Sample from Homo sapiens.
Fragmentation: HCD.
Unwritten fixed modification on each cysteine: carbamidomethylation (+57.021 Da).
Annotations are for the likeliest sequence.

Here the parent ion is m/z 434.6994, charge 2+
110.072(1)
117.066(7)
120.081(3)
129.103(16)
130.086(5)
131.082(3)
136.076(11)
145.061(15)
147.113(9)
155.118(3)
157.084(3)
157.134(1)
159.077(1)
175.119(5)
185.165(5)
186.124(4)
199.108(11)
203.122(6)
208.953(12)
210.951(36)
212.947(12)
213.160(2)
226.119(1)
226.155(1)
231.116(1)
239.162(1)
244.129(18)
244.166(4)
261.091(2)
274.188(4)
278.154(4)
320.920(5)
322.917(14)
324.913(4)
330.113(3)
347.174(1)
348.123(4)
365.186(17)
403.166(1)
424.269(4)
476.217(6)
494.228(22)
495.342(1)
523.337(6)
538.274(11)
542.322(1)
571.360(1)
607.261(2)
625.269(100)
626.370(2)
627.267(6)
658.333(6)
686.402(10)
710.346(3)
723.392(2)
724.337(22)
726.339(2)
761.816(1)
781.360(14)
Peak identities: 147.113 y_1 | 278.154 y_2 | 365.186 y_3 | 494.228 y_4 | 625.269 y_5 | 724.337 y_6 | 781.360 y_7 | 145.061 b_2 | 244.129 b_3 | 129.103 y_1-18 | 130.086 y_1-17 | 347.174 y_3-18 | 476.217 y_4-18 | 607.261 y_5-18 | 226.119 b_3-18 | 117.066 a_2 | 203.122 internal VM-28 | 231.116 internal VM | 261.091 internal ME | 330.113 internal MES-18 | 348.123 internal MES
Leading candidate: SGVMESMK, probability 99%
PTMs: none; Chemical formula: C34H61N9O13S2; Calculated mass: 867.3830 Da; Matched intensity: 58%; Bonds covered: 7 of 7; Residues whose order the peaks leave open: none